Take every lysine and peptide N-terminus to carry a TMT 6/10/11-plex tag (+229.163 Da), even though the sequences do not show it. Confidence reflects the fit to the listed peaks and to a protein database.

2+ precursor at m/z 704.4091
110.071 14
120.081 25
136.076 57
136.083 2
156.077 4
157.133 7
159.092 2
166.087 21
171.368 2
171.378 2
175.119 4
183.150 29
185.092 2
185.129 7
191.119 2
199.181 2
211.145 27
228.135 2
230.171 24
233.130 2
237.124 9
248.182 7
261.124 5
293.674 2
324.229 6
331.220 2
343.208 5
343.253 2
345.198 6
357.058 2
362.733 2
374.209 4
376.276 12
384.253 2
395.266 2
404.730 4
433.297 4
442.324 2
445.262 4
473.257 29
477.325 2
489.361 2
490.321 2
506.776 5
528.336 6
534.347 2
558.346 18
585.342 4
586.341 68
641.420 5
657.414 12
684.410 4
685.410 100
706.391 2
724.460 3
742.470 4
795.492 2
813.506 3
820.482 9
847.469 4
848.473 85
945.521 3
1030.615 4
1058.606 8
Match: DQLVYPLLAF
Match confidence: firm
Molecular formula: C66[13C]4H107N12[15N]O17
Calculated monoisotopic mass: 1406.8012 Da
Matched intensity: 81%
Cleavages seen: 9 of 9
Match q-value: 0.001
From protein: F-box only protein 7 (FBXO7, Q9Y3I1)
Residues: 310-319
Taxon: Homo sapiens
Neutral mass: 1406.804 Da
Cleavage: one end was not made by the enzyme
Order taken from the database: none
Peak annotations: 120.081 immonium F; 136.076 immonium Y; 157.133 int. LA-CO; 166.087 y1; 183.150 int. PL-CO; 185.129 int. LA; 211.145 int. PL; 230.171 cleaved tag; 233.130 int. YP-CO; 237.124 y2; 261.124 int. YP; 324.229 int. PLL; 345.198 b1; 374.209 int. YPL; 395.266 int. PLLA; 445.262 a2; 473.257 b2; 558.346 a3; 586.341 b3; 657.414 a4; 685.410 b4; 820.482 a5; 848.473 b5; 945.521 b6; 1030.615 a7; 1058.606 b7

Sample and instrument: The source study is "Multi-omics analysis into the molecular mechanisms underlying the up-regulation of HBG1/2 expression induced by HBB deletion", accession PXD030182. Species of origin: Homo sapiens. The sample: strain: HUDEP2; material: cells; mixed conditions: wild type and HBB knockout. Digestion of the proteins employed trypsin. Run on LTQ Orbitrap, fragmented with HCD.